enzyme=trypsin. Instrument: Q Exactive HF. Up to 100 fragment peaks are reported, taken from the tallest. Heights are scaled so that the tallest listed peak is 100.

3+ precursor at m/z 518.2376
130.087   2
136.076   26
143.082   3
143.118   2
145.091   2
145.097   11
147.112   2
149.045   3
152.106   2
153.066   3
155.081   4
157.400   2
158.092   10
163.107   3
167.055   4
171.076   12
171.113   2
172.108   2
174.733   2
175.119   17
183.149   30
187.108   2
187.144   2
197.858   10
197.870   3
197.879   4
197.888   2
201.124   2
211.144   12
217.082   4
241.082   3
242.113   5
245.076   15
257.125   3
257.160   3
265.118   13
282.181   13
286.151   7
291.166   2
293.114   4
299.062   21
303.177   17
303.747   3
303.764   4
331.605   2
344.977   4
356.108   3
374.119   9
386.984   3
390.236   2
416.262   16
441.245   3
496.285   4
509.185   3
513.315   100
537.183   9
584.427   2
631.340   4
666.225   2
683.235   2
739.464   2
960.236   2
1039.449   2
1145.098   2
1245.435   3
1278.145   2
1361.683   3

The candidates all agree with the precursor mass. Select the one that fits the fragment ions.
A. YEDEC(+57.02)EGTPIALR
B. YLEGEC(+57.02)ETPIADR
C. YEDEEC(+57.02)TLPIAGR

YEDEEC(+57.02)TLPIAGR, candidate C. Totals of matched b and y ions: 3 for A, 1 for B and 8 for C.

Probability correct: 0.99
Ion assignments:
* 513.315 = y5
* 183.149 = internal LP-CO
* 136.076 = imm Y
* 303.177 = y3
* 175.119 = y1
* 416.262 = y4
* 245.076 = internal ED
* 265.118 = a2
* 282.181 = internal PIA
* 211.144 = internal LP
* 158.092 = y1-NH3
* 537.183 = b4
* 374.119 = internal EDE
* 286.151 = y3-NH3
* 496.285 = y5-NH3
* 293.114 = b2
* 217.082 = internal ED-CO
* 356.108 = internal EDE-H2O
* 509.185 = a4
* 257.160 = y5²⁺
* 666.225 = b5